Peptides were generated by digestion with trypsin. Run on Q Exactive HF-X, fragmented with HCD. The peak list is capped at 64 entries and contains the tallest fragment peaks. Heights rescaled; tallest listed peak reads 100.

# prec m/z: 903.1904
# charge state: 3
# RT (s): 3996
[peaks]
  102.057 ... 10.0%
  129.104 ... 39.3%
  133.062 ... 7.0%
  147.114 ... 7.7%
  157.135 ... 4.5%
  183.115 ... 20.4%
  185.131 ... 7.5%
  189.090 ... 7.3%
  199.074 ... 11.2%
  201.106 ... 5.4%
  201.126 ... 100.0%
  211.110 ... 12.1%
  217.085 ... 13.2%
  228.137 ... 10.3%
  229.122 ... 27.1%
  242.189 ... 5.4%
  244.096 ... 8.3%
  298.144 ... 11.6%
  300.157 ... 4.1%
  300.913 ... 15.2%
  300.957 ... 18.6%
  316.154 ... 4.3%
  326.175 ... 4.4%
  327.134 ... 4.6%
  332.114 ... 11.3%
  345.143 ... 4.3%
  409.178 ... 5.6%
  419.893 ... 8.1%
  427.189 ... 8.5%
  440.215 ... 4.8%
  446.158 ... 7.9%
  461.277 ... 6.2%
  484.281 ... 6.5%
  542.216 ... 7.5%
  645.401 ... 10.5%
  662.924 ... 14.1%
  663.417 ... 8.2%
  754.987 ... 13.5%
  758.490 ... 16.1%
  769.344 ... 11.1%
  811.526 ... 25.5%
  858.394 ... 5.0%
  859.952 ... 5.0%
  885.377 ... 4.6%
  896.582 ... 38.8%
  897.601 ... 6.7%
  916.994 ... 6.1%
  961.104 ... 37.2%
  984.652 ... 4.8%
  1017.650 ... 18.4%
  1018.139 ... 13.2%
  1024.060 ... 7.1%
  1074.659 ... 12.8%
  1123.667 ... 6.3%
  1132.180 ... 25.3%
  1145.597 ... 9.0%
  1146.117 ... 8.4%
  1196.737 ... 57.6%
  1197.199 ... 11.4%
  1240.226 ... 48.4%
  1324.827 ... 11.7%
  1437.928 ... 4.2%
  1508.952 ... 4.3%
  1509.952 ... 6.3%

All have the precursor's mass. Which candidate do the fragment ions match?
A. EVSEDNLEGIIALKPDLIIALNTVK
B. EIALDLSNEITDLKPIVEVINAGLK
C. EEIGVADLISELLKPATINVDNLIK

(A)
Matched b and y ions: 20 for A, 1 for B and 1 for C.

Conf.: 0.99
Annotated peaks: 147.11 = y1 | 461.28 = y4 | 645.40 = y6 | 758.49 = y7 | 984.65 = y9 | 1196.74 = y11 | 1324.83 = y12 | 662.92 = y12++ | 1437.93 = y13 | 1508.95 = y14 | 754.99 = y14++ | 811.53 = y15++ | 896.58 = y17++ | 961.10 = y18++ | 1017.65 = y19++ | 1074.66 = y20++ | 1132.18 = y21++ | 1240.23 = y23++ | 229.12 = b2 | 316.15 = b3 | 129.10 = y1-H2O | 1123.67 = y21-NH3++ | 211.11 = b2-H2O | 298.14 = b3-H2O | 427.19 = b4-H2O | 542.22 = b5-H2O | 769.34 = b7-H2O | 102.06 = a1 | 201.13 = a2 | 157.14 = int. IA-CO | 185.13 = int. IA | 189.09 = int. SE-CO | 199.07 = int. SE-H2O | 217.09 = int. SE | 228.14 = int. NL | 242.19 = int. LK | 300.16 = int. LEG | 326.18 = int. PDL | 332.11 = int. SED | 446.16 = int. SEDN | 1509.95 = y14 13C